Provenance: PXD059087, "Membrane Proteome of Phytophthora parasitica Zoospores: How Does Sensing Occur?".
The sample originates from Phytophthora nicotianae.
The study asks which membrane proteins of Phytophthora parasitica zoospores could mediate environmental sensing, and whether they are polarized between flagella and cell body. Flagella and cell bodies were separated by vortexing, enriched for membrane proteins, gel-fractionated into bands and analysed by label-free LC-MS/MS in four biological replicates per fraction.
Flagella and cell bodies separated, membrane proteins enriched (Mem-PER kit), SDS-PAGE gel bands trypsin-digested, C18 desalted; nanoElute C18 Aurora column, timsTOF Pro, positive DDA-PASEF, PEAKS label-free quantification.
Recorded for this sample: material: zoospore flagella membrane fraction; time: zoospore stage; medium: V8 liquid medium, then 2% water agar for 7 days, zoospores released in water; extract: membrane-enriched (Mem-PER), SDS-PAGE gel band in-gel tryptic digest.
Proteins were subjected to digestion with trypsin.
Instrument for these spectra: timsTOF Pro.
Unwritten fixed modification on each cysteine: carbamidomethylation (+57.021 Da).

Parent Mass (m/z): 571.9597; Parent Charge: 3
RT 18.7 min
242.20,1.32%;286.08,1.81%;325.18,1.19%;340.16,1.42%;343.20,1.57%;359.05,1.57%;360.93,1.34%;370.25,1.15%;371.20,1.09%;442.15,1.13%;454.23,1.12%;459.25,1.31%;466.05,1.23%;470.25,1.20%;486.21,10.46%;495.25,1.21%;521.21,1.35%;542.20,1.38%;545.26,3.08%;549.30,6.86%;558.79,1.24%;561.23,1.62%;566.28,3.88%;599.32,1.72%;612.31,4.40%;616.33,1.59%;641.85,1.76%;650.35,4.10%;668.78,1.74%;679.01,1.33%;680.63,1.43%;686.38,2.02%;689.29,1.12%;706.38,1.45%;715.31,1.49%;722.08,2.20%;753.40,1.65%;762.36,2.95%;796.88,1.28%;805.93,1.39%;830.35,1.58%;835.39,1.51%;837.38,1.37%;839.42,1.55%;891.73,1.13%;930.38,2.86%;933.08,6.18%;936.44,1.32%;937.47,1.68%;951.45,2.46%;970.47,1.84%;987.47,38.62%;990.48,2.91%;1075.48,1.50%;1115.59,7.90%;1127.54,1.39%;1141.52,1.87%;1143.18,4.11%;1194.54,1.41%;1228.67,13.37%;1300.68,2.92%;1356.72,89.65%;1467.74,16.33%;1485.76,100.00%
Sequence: DLEGAIKPGADDATNVK [0.90]
Mods: none | Explained intensity: 75% | Bonds covered: 7 of 16 | Measured neutral mass: 1712.857 Da | Residues the ladder does not order: D1-L2, P8-A10, D11-K17
Fragment ions: 340.16: b_3-H2O+, 343.20: y_3-NH3+, 370.25: internal-GAIK, 486.21: b_5+, 566.28: precursor-NH3+++, 650.35: y_13++, 762.36: y_7+, 987.47: y_10+, 1115.59: y_11+, 1228.67: y_12+, 1356.72: y_14+, 1467.74: y_15-H2O+, 1485.76: y_15+